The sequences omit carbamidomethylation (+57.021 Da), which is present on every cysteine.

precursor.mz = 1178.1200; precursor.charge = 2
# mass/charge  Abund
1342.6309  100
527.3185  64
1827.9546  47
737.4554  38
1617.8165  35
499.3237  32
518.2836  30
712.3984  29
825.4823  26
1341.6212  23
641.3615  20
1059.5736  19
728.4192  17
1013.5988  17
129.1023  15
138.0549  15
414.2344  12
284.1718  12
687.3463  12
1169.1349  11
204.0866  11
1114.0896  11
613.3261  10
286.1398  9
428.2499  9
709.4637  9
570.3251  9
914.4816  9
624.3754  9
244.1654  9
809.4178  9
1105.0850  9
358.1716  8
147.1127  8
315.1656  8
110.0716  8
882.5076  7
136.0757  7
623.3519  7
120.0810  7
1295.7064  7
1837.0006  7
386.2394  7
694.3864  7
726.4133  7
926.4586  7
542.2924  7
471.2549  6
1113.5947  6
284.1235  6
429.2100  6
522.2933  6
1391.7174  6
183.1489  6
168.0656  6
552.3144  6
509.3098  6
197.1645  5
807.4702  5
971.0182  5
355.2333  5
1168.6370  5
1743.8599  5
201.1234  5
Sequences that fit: {"KGEVLPLPEANFPSFPLPHHK picked at isotope +1": "90%"}
Modifications: none
Elemental formula: C112H168N28O28
Calculated mass: 2353.2583 Da
Explained intensity: 54%
Backbone bonds with an ion: 12 of 20
Protein: Histidine-rich glycoprotein (HRG, P04196)
Protein positions: 466-486
Taxon: Homo sapiens
Neutral mass: 2354.225 Da (M+1 peak)
Ion assignments: imm(H) 110.0716 | imm(F) 120.0810 | y1-H2O 129.1023 | y1 147.1127 | y2 284.1718 | internal GEV 286.1398 | b3 315.1656 | a4 386.2394 | b4 414.2344 | internal PSFP 429.2100 | a5 499.3237 | b5-H2O 509.3098 | y4 518.2836 | b5 527.3185 | b6 624.3754 | a7 709.4637 | y6 728.4192 | b7 737.4554 | y14++ 809.4178 | y16++ 914.4816 | y17++ 971.0182 | y9 1059.5736 | y20-NH3++ 1105.0850 | y20++ 1113.5947 | y20++ 13C 1114.0896 | p-H2O++ 1168.6370 | p-H2O++ 13C 1169.1349 | b12 1295.7064 | y12 1391.7174 | y14 1617.8165 | y16 1827.9546 | b17 1837.0006

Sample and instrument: The sample originates from Homo sapiens. Experimental condition: material: blood plasma; clinical group: obesity; extract: undepleted plasma digest. Proteins were cut into peptides with trypsin. Precursors were fragmented using HCD.